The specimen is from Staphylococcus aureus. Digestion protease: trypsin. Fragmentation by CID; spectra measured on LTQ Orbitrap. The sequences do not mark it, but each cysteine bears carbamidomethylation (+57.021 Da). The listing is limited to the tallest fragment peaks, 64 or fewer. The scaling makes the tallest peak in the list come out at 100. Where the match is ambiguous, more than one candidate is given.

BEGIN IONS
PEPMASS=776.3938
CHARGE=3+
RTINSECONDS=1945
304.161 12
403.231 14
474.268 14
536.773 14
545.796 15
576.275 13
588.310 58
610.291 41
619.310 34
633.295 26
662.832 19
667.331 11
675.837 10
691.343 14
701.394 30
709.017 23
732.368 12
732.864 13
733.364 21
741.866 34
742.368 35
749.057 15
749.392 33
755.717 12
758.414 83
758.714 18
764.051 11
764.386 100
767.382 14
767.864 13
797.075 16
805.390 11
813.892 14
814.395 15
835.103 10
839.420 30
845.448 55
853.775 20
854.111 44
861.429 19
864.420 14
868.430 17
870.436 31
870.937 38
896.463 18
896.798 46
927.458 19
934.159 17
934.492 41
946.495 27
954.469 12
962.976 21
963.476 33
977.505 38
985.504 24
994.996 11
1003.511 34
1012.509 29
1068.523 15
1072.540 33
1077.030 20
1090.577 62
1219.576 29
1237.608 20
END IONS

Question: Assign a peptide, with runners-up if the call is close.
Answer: LAHEINADLIM(ox)SGTSGLNAVER (confidence 99%)

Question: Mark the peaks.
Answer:
y2 304.161
y3 403.231
y4 474.268
y5 588.310
y6 701.394
y7 758.414
y8 845.448
y9 946.495
y10 1003.511
y13^2 675.837
b7 749.392
b8 864.420
b9 977.505
b10^2 545.796
b11^2 619.310
b12^2 662.832
b13^2 691.343
b14^2 741.866
b16^2 813.892
b17^2 870.436
b18^2 927.458
b19^2 962.976
b20^2 1012.509
b21^2 1077.030
y10-H2O 985.504
y11-H2O 1072.540
y11-H2O^2 536.773
y12-H2O 1219.576
y12-H2O^2 610.291
y13-NH3^2 667.331
b14-H2O^2 732.864
b17-H2O^2 861.429
b19-NH3^2 954.469
b21-NH3^2 1068.523
b14-H2O^2 isotope 733.364
b14^2 isotope 742.368
b16^2 isotope 814.395
b17^2 isotope 870.937
b19^2 isotope 963.476

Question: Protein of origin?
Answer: Putative universal stress protein SAV1710 (SAV1710, Q99TF3), residues 100 to 121.